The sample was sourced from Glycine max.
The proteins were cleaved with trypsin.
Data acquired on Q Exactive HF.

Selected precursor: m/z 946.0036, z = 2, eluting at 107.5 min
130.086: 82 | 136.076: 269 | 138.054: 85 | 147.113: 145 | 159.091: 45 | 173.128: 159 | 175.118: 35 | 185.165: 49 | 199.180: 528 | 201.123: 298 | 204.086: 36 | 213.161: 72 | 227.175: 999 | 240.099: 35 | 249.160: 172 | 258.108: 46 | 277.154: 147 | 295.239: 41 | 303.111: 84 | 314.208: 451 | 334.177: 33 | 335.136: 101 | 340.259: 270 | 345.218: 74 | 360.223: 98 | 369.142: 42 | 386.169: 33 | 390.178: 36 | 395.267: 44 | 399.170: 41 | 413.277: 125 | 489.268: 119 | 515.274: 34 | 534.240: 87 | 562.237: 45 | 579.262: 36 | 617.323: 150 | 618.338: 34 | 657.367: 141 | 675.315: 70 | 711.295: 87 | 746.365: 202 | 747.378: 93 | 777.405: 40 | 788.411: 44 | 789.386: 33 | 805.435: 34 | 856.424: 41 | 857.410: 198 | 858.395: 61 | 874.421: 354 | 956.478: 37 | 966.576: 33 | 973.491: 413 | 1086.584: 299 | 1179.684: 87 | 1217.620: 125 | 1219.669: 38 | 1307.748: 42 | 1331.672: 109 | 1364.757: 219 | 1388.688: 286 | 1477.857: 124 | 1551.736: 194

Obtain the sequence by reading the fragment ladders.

With m/z 946.0036 and charge 2+, the precursor has a neutral mass of 1889.993 Da.

y series, C-terminal residue first, counted from water plus a proton (19.018):
y1 147.113: +128.095 = K
y3 360.223: +213.110 = a gap that fits G + R, or N + V (order open)
y4 489.268: +129.045 = E
y5 617.323: +128.055 = Q
y6 746.365: +129.042 = E
y7 874.421: +128.056 = Q
y8 973.491: +99.070 = V
y9 1086.584: +113.093 = L/I
y10 1217.620: +131.036 = M
y11 1331.672: +114.052 = N
y12 1388.688: +57.016 = G
y13 1551.736: +163.048 = Y
Final y -> MH+: 339.26 = a gap (residues unknown)

b ladder from the N-terminus, baseline proton = 1.007:
b2 227.175: +226.168 = maybe L/I + L/I
b3 340.259: +113.084 = L/I
b ion 805.435: +465.176 = a gap (residues unknown)

These steps get as far as [gap 226.168]LYGNMLVQEQE[gap 213.110]K, leaving the gaps open. Mass does not tell L from I, so L stands for either.

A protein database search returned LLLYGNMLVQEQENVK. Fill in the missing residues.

Gap 226.168 -> LL (226.168)
Gap 213.110 -> NV (213.111)
Whole peptide: calculated 1889.992 Da, measured 1889.993.

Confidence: 99%
Annotated peaks: y1-NH3 at 130.086; Y immonium at 136.076; y1 at 147.113; int. LV-CO at 185.165; a2 at 199.180; int. LV at 213.161; b2 at 227.175; int. QE-H2O at 240.099; int. LY-CO at 249.160; int. QE at 258.108; int. LY at 277.154; int. GNM at 303.111; int. LYG at 334.177; int. YGN at 335.136; b3 at 340.259; y3 at 360.223; int. QEQ at 386.169; y4 at 489.268; y5 at 617.323; b6-NH3 at 657.367; y6 at 746.365; b7-NH3 at 788.411; b7 at 805.435; y7-H2O at 856.424; y7-NH3 at 857.410; y7 at 874.421; y8-NH3 at 956.478; y8 at 973.491; y9 at 1086.584; y10 at 1217.620; y11 at 1331.672; y12 at 1388.688; y13 at 1551.736